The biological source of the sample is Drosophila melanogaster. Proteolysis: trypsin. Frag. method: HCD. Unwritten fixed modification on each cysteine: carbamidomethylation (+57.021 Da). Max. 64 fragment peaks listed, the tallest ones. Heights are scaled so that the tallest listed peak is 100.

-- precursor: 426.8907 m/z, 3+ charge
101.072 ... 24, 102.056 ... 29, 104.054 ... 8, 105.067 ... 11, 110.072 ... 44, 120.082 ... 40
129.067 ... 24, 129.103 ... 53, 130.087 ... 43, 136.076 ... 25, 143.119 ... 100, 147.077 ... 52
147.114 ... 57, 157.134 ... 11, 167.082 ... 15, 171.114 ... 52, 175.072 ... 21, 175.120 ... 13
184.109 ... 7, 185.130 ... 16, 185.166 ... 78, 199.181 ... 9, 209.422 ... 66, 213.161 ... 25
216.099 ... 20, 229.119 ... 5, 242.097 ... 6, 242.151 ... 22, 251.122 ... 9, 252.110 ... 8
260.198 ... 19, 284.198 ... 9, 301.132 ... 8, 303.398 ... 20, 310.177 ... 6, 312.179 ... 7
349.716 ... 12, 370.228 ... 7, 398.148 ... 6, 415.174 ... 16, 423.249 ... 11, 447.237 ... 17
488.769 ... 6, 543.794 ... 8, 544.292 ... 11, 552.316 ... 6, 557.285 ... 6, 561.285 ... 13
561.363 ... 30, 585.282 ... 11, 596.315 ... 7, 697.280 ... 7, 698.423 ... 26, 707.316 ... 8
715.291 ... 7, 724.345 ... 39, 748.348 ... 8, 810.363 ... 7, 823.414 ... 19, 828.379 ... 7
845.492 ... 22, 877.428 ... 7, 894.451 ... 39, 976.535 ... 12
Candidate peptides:
* SSQMFHSTLLK - 0.99
PTMs: none; Mass error: +5.0 ppm; Explained intensity: 38%; From protein: LD15586p (l(2)k09913, Q7K274); Protein's organism: Drosophila melanogaster; Residues the ladder does not order: S7-L9
Fragment annotation: 101.072 imm. Q | 104.054 imm. M | 110.072 imm. H | 120.082 imm. F | 129.103 y1-H2O | 130.087 y1-NH3 | 147.077 a2 | 147.114 y1 | 175.072 b2 | 260.198 y2 | 349.716 y6++ | 423.249 y7++ | 488.769 y8++ | 543.794 y9-H2O++ | 544.292 y9-NH3++ | 561.363 y5 | 596.315 y10++ | 698.423 y6 | 845.492 y7 | 976.535 y8
Probable co-eluting peptide: VLAVAVYNHYK, 3+, precursor 426.24. Ions: 213.161 b2 | 284.198 b3 | 310.177 y2 | 447.237 y3 | 724.345 y5 | 823.414 y6 | 894.451 y7